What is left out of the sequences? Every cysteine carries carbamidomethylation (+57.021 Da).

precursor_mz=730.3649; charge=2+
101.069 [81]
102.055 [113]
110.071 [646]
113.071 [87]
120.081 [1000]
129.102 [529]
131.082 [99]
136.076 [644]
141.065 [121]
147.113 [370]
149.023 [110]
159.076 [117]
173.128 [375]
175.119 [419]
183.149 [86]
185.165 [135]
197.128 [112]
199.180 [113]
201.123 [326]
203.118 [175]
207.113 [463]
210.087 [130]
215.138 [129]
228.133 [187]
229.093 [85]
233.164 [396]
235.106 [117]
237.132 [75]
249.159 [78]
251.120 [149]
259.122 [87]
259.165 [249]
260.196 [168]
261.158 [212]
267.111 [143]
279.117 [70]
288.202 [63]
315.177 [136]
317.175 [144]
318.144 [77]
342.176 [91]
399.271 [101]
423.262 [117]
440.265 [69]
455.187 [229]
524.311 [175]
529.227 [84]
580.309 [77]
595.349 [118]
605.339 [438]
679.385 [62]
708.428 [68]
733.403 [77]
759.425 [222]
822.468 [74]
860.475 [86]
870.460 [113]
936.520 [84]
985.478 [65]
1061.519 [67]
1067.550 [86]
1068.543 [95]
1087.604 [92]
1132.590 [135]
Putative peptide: GTSFMNNLATYIK (prob. 0.99)
PTMs: none
Formula: C65H102N16O20S
Monoisotopic mass: 1458.7177 Da
Precursor error: -1.7 ppm
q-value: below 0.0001
Precursor neutral mass: 1458.715 Da
Order taken from the database: G1-T2, S3-F4
Assignments:
| m/z | ion |
|---|---|
| 120.081 | immonium F |
| 129.102 | y1-H2O |
| 131.082 | a2 |
| 136.076 | immonium Y |
| 141.065 | b2-H2O |
| 147.113 | y1 |
| 159.076 | b2 |
| 260.196 | y2 |
| 342.176 | internal NNL |
| 423.262 | y3 |
| 524.311 | y4 |
| 595.349 | y5 |
| 708.428 | y6 |
| 822.468 | y7 |
| 936.520 | y8 |
| 1067.550 | y9 |
Likely also present: SLLEHVVSLDIDHQPAYVR (3+, m/z 731.06): y1 175.119, b2 201.123, b5 580.309, y5 605.339, y6 733.403, y7 870.460, y8 985.478

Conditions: Taxonomy: Schistosoma mansoni. Conditions of this sample: material: male posterior third (back end); time: adult, 45 days after mouse infection; sex: male. The digesting enzyme was trypsin.